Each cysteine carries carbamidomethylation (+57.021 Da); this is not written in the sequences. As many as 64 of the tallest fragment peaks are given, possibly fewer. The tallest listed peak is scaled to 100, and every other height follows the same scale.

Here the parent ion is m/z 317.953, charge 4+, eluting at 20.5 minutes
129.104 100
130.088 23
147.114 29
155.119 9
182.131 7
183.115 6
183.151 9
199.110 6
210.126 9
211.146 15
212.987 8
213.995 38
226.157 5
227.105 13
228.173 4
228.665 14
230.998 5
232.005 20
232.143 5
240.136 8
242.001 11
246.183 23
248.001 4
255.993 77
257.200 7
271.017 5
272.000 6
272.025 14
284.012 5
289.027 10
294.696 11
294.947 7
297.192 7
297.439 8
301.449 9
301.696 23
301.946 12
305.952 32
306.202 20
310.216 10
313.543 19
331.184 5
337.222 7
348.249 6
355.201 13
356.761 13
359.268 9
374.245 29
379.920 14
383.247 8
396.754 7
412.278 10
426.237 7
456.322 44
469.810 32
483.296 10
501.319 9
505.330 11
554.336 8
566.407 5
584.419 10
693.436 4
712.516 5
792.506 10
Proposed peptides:
1. MKAPEKKPLVK - 0.99
Modified residues: none
Molecular formula: C58H105N15O14S
Bonds covered: 9 of 10
Ion assignments: 129.104 is y1-H2O, 130.088 is y1-NH3, 147.114 is y1, 228.173 is y2-H2O, 228.665 is y4^2, 246.183 is y2, 297.192 is int. KAP, 310.216 is int. PLV, 313.543 is y8^3, 331.184 is b3, 337.222 is y9^3, 348.249 is y6-NH3^2, 355.201 is int. PEK, 356.761 is y6^2, 359.268 is y3, 379.920 is y10^3, 412.278 is y7-H2O^2, 426.237 is int. KAPE, 456.322 is y4, 469.810 is y8^2, 483.296 is int. PEKK, 505.330 is y9^2, 584.419 is y5, 693.436 is int. PEKKPL, 712.516 is y6

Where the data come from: This sample is of Homo sapiens origin. Cleavage enzyme: trypsin. For these spectra the fragmentation method was HCD.